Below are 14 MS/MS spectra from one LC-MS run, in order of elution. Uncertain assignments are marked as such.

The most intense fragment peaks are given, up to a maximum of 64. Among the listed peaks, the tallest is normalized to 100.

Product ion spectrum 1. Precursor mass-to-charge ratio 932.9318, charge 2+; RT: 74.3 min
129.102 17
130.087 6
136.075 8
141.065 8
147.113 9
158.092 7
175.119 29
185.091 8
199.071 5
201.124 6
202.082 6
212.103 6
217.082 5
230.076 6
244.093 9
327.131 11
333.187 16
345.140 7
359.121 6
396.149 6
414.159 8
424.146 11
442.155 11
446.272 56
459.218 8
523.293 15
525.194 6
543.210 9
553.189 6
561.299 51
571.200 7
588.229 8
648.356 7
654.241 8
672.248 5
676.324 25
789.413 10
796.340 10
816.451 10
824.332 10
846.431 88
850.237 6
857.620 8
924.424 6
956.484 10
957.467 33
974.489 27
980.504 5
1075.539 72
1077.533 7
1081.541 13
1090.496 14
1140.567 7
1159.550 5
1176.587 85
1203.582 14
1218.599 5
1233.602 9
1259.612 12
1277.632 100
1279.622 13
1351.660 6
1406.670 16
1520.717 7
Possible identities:
* AGTDNETTTQGLDDLASR - 99%
Modified residues: none; Monoisotopic mass: 1863.8446 Da; Precursor mass error: +2.4 ppm; Matched intensity: 72%; Organism: Schistosoma mansoni
Ions assigned:
y1 175.119
y3 333.187
y4 446.272
y5 561.299
y6 676.324
y7 789.413
y8 846.431
y9 974.489
y10 1075.539
y11 1176.587
y12 1277.632
y13 1406.670
y14 1520.717
b4 345.140
b6 588.229
y1-NH3 158.092
y9-H2O 956.484
y9-NH3 957.467
y11-NH3 1159.550
y12-H2O 1259.612
b3-H2O 212.103
b4-H2O 327.131
b5-NH3 442.155
b6-NH3 571.200
b7-NH3 672.248
internal-TD-H2O 199.071
internal-DN-CO 202.082
internal-TD 217.082
internal-DN 230.076
internal-NE 244.093
internal-DNE 359.121

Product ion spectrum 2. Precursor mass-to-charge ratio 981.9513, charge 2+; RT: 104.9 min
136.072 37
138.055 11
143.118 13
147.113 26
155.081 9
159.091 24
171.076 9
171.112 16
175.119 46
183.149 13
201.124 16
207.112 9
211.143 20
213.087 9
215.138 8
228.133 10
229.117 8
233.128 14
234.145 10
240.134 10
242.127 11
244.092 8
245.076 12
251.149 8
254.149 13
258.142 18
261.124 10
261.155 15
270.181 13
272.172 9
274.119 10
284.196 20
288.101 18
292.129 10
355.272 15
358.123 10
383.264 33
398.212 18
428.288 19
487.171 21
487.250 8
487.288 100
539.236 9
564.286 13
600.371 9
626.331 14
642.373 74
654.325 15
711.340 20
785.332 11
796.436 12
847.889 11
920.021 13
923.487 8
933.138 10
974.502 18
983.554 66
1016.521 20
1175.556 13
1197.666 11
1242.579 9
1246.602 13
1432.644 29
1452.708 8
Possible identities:
* YPIE(me)HGIVSNWDDM(ox)EK - 35%
Ions assigned:
y1 147.113
b2 261.124
b5 654.325
b6 711.340
b8 923.487
y2-H2O 258.142
a2 233.128
a5 626.331
imm. W 159.091

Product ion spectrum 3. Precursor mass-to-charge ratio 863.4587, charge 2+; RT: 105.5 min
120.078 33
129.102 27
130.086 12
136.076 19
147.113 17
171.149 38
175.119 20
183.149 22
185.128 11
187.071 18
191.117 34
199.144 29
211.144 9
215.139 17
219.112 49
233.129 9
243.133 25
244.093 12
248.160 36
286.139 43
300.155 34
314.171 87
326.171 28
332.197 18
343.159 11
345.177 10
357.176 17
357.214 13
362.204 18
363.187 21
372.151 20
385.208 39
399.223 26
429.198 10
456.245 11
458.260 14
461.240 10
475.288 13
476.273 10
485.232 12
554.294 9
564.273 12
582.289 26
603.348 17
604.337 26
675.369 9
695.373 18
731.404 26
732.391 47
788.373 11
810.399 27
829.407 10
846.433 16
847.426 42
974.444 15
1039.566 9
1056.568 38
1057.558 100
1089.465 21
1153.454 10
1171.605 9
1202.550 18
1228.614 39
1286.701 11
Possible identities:
* VVDALGNPIDGAGAIN(deam)TK - 80%
* VVDALGN(deam)PIDGAGAINTK - 10%
Organism: Schistosoma mansoni
Ions assigned (first sequence):
y1 147.113
y2 248.160
y3 363.187
y4 476.273
y6 604.337
y7 675.369
y8 732.391
y9 847.426
y11 1057.558
y12 1171.605
y13 1228.614
b2 199.144
b3 314.171
b4 385.208
y1-H2O 129.102
y1-NH3 130.086
y3-H2O 345.177
y4-H2O 458.260
y9-H2O 829.407
a2 171.149
a4 357.214
internal-PI-CO 183.149
internal-AL 185.128
internal-DA 187.071
internal-PI 211.144
internal-DGA 244.093
internal-VDA 286.139
internal-DAL 300.155
internal-PID 326.171
internal-DALG 357.176
internal-VDAL 399.223

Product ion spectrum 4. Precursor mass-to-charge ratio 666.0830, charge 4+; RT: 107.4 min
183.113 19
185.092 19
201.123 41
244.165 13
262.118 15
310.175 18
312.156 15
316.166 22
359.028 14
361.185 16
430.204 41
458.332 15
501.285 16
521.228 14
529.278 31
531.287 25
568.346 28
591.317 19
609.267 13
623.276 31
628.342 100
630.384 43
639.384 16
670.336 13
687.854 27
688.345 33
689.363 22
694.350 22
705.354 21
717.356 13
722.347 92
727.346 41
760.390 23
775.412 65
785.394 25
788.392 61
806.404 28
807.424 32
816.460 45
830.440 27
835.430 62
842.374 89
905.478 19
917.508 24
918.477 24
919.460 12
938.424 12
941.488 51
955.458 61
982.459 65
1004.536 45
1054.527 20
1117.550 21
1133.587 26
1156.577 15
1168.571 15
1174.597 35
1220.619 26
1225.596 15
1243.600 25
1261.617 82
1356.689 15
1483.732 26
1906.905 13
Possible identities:
* LAGHEDVIM(ox)PVPAFNVIN(deam)GGSHAGNK - 90%
Modified residues: oxidation on M9 and deamidation on N18; Monoisotopic mass: 2660.3017 Da; Precursor mass error: +0.5 ppm; Matched intensity: 31%; Organism: Schistosoma mansoni
Ions assigned:
y8 727.346
y9 842.374
y10 955.458
y11 1054.527
y12 1168.571
y15 1483.732
b6 623.276
b7 722.347
b8 835.430
b9 982.459
y10-NH3 938.424
a7 694.350
internal-PAF 316.166
internal-FNV 361.185
internal-PAFNV 529.278

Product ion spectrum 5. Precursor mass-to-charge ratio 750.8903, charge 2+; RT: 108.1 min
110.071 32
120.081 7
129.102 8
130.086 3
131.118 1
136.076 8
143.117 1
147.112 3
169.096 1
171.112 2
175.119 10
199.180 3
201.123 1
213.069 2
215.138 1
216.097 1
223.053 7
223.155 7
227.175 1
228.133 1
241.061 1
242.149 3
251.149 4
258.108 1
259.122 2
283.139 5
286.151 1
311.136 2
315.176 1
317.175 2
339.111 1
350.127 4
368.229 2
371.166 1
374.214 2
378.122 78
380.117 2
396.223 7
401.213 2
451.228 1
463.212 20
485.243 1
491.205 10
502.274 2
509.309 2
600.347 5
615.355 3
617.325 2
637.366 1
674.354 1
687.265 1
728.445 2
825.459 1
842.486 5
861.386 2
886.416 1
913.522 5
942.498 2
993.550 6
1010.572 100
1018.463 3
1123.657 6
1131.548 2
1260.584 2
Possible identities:
* C(pyrocam)PHLPANLIQAQR - 75%
Ions assigned:
y1 175.119
y3 374.214
y4 502.274
y5 615.355
y6 728.445
y7 842.486
y8 913.522
y9 1010.572
y10 1123.657
b2 241.061
b3 378.122
b4 491.205
b8 886.416
y2-NH3 286.151
y4-NH3 485.243
y7-NH3 825.459
y9-NH3 993.550
b2-H2O 223.053
a2 213.069
a3 350.127
a4 463.212
internal-PA 169.096
internal-LI-CO 199.180
internal-HL-CO 223.155
internal-LI 227.175
internal-NL 228.133
internal-IQ 242.149
internal-HL 251.149
internal-PAN 283.139
internal-LPAN 396.223
internal-PANLI 509.309
internal-PANLIQ 637.366
imm. H 110.071

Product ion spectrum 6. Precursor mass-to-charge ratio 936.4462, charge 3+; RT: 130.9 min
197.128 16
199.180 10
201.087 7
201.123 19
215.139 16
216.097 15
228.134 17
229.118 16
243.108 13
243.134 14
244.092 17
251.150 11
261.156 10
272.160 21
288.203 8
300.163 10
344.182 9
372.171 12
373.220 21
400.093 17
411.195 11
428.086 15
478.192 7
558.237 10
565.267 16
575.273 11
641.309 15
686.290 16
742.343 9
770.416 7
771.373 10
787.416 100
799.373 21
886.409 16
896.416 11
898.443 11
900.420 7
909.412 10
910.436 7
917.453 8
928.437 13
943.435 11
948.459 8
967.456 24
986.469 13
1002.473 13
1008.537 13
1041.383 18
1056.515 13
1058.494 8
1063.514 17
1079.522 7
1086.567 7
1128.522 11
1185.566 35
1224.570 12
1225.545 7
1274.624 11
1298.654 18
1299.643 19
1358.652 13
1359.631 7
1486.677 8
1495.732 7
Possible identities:
* AYHE(cam)QLSVAEITNAC(cam)FEPANQMVK - 30%
* AYH(cam)EQLSVAEITNAC(cam)FEPANQMVK - 5%
Ions assigned (first sequence):
y7 787.416
y9 1063.514
b3 372.171
b4 558.237
b5 686.290
b6 799.373
b7 886.409
b9 1056.515
b10 1185.566
b11 1298.654
y8-H2O 898.443
y23-H2O^2+ 1359.631
b8-H2O 967.456
b11-NH3^2+ 641.309
b13-H2O 1495.732
internal-EIT 344.182

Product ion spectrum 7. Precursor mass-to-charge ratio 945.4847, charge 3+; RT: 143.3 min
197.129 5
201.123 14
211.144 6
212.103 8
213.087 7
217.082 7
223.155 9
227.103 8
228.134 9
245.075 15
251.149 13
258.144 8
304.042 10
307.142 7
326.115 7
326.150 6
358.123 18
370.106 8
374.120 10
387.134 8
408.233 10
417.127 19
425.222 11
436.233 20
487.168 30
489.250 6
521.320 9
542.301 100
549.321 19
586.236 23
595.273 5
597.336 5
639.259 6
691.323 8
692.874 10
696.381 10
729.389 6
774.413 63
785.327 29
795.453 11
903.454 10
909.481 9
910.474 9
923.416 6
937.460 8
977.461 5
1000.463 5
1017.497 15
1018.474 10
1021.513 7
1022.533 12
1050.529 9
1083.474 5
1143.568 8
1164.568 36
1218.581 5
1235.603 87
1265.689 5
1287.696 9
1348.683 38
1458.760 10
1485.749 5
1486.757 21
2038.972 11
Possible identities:
* AGGIHLFVGGIGPDGHIAFNEPGSSLASR at M+1 - 90%
Modified residues: none; Monoisotopic mass: 2832.4307 Da; Matched intensity: 43%; Organism: Schistosoma mansoni
Ions assigned:
y8 774.413
y9 903.454
y10 1017.497
y11 1164.568
y12 1235.603
y21 2038.972
b5 436.233
b6 549.321
b7 696.381
b8 795.453
b10 909.481
b15 1348.683
b16 1485.749
y10-NH3 1000.463
y12-NH3 1218.581
b21-H2O^2+ 1021.513
a5 408.233
a6 521.320
internal-GGI 228.134
b16 isotope 1486.757

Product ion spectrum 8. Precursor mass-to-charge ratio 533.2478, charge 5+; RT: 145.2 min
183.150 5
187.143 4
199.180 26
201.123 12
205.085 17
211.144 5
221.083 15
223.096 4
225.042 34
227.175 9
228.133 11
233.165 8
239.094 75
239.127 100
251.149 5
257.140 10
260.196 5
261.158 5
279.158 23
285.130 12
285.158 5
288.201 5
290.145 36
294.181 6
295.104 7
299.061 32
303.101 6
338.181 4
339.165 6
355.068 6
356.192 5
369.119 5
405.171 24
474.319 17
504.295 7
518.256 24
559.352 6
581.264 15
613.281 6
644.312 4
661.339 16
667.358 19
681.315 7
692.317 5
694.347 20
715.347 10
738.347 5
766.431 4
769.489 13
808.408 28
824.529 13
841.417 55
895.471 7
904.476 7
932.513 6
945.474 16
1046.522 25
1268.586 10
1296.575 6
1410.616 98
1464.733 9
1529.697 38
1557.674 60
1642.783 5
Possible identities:
* HFGSYVTHETHNFIYFYLDDR at M+1 - 75%
* HFGSYVTHETHN(deam)FIYFYLDDR - 5%
Ions assigned (first sequence):
y2 290.145
y3 405.171
y4 518.256
y5 681.315
b2 285.130
b11 1296.575
b12 1410.616
b13 1557.674
a2 257.140
a13 1529.697
internal-VTH 338.181

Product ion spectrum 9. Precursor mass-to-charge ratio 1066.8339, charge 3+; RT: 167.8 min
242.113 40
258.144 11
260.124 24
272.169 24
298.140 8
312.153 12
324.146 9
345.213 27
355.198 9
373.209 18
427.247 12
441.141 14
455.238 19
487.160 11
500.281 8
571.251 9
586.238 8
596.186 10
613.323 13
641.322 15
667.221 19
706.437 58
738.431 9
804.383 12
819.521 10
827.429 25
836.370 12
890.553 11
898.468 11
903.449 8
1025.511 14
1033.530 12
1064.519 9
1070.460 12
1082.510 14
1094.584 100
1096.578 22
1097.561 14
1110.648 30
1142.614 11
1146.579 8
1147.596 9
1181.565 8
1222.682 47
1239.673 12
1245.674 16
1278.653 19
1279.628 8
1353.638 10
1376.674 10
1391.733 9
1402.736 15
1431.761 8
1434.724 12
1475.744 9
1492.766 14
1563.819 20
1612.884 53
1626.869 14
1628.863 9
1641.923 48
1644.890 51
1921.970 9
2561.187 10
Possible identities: unknown

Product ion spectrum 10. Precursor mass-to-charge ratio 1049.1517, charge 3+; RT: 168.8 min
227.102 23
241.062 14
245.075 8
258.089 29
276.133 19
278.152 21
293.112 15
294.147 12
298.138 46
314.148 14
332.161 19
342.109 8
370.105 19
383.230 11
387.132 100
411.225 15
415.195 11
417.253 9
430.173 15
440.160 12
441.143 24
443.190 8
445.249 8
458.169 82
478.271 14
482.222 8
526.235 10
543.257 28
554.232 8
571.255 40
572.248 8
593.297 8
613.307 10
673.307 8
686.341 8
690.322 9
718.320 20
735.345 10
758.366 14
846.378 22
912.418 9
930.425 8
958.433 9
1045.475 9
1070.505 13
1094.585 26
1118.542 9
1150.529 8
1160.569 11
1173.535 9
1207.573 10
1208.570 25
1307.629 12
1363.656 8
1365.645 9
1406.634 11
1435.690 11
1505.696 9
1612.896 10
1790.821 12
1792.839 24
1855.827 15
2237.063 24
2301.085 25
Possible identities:
* C(cam)PEALFQPSFLGM(ox)ESAGVHETTFN(deam)SIMK - 85%
Modified residues: carbamidomethylation on C1, oxidation on M13 and deamidation on N24; Monoisotopic mass: 3144.4242 Da; Precursor mass error: +2.9 ppm; Matched intensity: 53%; Organism: Schistosoma mansoni
Ions assigned:
y2 278.152
y4 478.271
y5 593.297
y10 1208.570
y11 1307.629
y13 1435.690
y17 1855.827
y21^2+ 1150.529
b2 258.089
b3 387.132
b4 458.169
b5 571.255
b6 718.320
b7 846.378
y14-NH3 1505.696
b4-H2O 440.160
a4 430.173
a5 543.257
a6 690.322
internal-PEA 298.138
internal-PSF-H2O 314.148
internal-PSF 332.161
internal-PEAL 411.225

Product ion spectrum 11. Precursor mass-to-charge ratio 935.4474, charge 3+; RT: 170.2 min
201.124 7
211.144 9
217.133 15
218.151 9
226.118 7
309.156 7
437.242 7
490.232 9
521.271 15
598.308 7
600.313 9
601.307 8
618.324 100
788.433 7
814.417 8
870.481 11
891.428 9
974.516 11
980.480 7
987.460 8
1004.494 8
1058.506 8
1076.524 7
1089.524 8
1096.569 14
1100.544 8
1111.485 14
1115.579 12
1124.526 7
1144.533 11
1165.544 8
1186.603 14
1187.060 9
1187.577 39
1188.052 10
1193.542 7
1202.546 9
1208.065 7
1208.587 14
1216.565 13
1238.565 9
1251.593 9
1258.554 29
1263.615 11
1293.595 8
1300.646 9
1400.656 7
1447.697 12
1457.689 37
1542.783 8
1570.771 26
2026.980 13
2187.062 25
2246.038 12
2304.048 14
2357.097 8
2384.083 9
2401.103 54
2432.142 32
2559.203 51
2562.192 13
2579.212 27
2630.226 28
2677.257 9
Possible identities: not identified

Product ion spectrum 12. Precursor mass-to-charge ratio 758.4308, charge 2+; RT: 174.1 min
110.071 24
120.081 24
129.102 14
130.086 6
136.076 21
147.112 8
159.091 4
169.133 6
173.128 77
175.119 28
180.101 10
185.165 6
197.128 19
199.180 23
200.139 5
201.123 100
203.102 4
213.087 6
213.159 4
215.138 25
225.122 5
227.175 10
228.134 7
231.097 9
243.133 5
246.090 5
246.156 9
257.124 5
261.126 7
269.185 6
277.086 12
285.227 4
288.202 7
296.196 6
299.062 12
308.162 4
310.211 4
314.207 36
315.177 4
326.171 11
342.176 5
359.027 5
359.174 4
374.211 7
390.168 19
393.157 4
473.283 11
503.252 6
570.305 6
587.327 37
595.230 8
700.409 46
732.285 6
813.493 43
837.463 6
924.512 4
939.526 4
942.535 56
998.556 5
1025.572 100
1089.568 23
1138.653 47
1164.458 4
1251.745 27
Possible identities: not identified

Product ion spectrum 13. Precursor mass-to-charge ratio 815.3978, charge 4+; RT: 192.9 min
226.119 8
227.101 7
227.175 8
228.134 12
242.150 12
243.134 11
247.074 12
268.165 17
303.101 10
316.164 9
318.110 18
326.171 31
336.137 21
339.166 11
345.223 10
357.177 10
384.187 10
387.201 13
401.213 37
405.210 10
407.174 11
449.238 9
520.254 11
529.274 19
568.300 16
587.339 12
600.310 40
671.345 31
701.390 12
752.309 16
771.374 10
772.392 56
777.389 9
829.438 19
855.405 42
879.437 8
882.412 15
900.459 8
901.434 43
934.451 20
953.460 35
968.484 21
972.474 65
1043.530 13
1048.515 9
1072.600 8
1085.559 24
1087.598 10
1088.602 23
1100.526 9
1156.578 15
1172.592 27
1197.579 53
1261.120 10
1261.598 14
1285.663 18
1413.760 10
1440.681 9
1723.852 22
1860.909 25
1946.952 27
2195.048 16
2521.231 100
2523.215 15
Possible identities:
* DMAVATGGIVFGDEADMYKLEDVQLQDLGR at M+2 - 90%
Modified residues: none; Monoisotopic mass: 3255.5428 Da; Matched intensity: 12%; Organism: Schistosoma mansoni
Ions assigned:
y3 345.223
y6 701.390
y7 829.438
y9 1043.530
y10 1172.592
y11 1285.663
y12 1413.760
y19 2195.048
b2 247.074
b3 318.110

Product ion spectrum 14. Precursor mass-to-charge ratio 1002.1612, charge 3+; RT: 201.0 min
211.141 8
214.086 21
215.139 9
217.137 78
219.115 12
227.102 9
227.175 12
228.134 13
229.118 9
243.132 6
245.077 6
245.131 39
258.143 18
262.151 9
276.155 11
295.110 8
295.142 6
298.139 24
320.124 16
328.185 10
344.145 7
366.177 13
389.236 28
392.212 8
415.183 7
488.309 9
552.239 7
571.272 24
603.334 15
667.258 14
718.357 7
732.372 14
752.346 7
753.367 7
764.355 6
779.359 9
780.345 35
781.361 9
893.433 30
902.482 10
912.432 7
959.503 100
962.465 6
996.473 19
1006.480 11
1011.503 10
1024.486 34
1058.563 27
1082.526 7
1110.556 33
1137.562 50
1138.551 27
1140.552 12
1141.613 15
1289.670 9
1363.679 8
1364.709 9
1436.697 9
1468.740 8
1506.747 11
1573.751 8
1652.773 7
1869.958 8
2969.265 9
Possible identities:
* MIIN(deam)GELDHIPEAAFFM(ox)VGGIEDVLEK - 90%
Modified residues: deamidation on N4 and oxidation on M17; Monoisotopic mass: 3003.4609 Da; Precursor mass error: +0.3 ppm; Matched intensity: 63%; Organism: Schistosoma mansoni
Ions assigned:
y2 276.155
y3 389.236
y4 488.309
y5 603.334
y6 732.372
y8 902.482
y9 959.503
y10 1058.563
b2 245.131
b9 1024.486
b10 1137.562
b12 1363.679
b14^2+ 753.367
b15 1652.773
y2-H2O 258.143
y11-CH4SO 1141.613
b9-H2O 1006.480
a2 217.137
parent-NH3^3+ 996.473
internal-EL-CO 215.139
internal-AF 219.115
internal-PE 227.102
internal-II 227.175
internal-GGI 228.134
internal-IN(deam) 229.118
internal-EL 243.132
internal-ED 245.077
internal-FM(ox) 295.110
internal-FF 295.142
internal-PEA 298.139
internal-DVL 328.185
internal-EDV 344.145
internal-LDH 366.177
internal-IN(deam)GE 415.183

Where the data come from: The sample analysed here came from Schistosoma mansoni. Recorded for this sample: material: male head; time: adult, 45 days after mouse infection; sex: male. Proteolysis was carried out with trypsin.